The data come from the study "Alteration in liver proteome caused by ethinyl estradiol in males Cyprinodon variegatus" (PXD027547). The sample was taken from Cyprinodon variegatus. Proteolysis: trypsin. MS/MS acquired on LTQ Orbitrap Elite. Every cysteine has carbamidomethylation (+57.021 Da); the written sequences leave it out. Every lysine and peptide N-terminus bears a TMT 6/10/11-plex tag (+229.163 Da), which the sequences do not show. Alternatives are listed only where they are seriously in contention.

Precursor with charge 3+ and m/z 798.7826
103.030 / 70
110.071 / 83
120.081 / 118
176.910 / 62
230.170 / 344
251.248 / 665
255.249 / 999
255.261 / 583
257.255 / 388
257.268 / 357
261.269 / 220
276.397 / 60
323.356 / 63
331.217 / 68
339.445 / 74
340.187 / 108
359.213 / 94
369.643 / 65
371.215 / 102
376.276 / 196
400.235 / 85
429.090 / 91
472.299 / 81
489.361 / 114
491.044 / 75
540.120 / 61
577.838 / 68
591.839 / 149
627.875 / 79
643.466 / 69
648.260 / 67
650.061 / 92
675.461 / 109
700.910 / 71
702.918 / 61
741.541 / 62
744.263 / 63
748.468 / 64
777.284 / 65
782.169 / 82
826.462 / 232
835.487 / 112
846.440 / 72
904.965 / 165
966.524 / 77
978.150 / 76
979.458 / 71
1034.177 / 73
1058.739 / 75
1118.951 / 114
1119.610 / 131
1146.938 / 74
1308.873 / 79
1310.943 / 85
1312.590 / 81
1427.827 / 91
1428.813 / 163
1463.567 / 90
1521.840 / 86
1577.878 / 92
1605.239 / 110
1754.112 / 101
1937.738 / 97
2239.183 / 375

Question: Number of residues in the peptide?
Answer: 16 residues long.

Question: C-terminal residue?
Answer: K, that is, lysine.

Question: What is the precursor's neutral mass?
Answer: Neutral mass = 3 × (m/z − 1.00728) = 2393.326 Da.

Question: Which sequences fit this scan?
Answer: ELNTRPLEVFMCSVLK (99%)

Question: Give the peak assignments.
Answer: F immonium 120.08 | whole tag 230.17 | a1 331.22 | b1 359.21 | y1 376.28 | b2 472.30 | y2 489.36 | b8²⁺ 591.84 | y4 675.46 | b5-NH3 826.46 | y5 835.49 | y6 966.52 | b10 1428.81